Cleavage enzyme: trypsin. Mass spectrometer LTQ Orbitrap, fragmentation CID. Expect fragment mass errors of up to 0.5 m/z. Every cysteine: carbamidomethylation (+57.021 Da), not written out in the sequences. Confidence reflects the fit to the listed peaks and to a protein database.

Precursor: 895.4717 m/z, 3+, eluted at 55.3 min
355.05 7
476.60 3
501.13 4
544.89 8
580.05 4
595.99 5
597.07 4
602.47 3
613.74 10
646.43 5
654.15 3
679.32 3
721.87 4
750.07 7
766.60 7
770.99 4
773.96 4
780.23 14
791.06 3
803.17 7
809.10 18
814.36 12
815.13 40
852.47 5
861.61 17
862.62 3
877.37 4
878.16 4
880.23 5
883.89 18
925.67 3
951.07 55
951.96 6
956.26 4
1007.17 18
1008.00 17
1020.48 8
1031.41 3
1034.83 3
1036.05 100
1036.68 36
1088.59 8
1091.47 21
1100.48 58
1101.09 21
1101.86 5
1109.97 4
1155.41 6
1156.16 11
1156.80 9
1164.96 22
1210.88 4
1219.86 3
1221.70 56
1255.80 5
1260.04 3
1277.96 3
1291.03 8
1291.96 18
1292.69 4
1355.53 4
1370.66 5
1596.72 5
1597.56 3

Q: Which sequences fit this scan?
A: IENQEGLDNIDEILKVSQGLMVAR [confident]

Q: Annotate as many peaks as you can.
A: 646.43 [y6], 861.61 [y8], 1088.59 [y10], 544.89 [y10^2], 780.23 [y14^2], 951.07 [y17^2], 1036.05 [y19^2], 1100.48 [y20^2], 1164.96 [y21^2], 1221.70 [y22^2], 815.13 [y22^3], 1370.66 [b12], 1596.72 [b14], 956.26 [b17^2], 1020.48 [b18^2], 1255.80 [b23^2], 1091.47 [y20-H2O^2], 809.10 [y22-H2O^3 or y22-NH3^3], 862.62 [y8 M+1], 1597.56 [b14 M+1]

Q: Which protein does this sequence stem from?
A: Pyruvate kinase (C8U37_10753, A0A2T5ILI6), residues 221 to 244.

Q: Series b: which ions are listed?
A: b12, b14, b17, b18 and b23.

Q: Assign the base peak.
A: Ion y19^2 is the peak at m/z 1036.05: the last 19 residues (GLDNIDEILKVSQGLMVAR), charge 2+.

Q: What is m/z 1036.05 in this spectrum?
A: m/z 1036.05 is due to y19^2, that is, the last 19 residues (GLDNIDEILKVSQGLMVAR), charge 2+.